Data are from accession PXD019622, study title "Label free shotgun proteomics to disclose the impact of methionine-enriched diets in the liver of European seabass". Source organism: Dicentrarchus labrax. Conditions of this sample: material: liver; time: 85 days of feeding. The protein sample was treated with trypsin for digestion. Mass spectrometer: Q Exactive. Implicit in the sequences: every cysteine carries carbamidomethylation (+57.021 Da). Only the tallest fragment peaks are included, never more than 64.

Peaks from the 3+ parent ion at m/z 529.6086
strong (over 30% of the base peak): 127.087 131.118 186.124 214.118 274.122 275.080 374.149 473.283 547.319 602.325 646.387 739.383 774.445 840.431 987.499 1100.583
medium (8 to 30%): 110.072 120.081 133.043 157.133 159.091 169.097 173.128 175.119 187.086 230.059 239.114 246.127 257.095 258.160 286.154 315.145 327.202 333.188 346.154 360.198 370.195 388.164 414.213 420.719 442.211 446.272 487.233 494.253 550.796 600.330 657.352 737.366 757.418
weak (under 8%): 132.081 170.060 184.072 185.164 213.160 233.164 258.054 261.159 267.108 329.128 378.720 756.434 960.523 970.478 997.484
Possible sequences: {"LCNVLFTHELANR": "99%"}
Chemical formula: C69H111N21O20S
Theoretical neutral mass: 1585.8035 Da
Precursor mass error: +0.3 ppm
Explained intensity: 60%
Bond coverage: 11 of 12
Species: Dicentrarchus labrax
Order taken from the database: A11-N12
Annotation: 175.119 -> y1 +R, 360.198 -> y3 +AN, 473.283 -> y4 +L, 602.325 -> y5 +E, 739.383 -> y6 +H, 370.195 -> y6 2+, 840.431 -> y7 +T, 420.719 -> y7 2+, 987.499 -> y8 +F, 494.253 -> y8 2+, 1100.583 -> y9 +L, 550.796 -> y9 2+, 600.330 -> y10 2+ +V, 657.352 -> y11 2+ +N, 737.366 -> y12 2+ +C, 274.122 -> b2 +LC, 388.164 -> b3 +N, 487.233 -> b4 +V, 970.478 -> y8-NH3, 246.127 -> a2, 185.164 -> VL-CO internal, 186.124 -> NV-CO internal, 213.160 -> VL internal, 214.118 -> NV internal, 233.164 -> LF-CO internal, 239.114 -> TH internal, 261.159 -> LF internal, 267.108 -> HE internal, 275.080 -> CN internal, 327.202 -> NVL internal, 374.149 -> CNV internal, 110.072 -> immonium H, 120.081 -> immonium F, 133.043 -> immonium C(cam)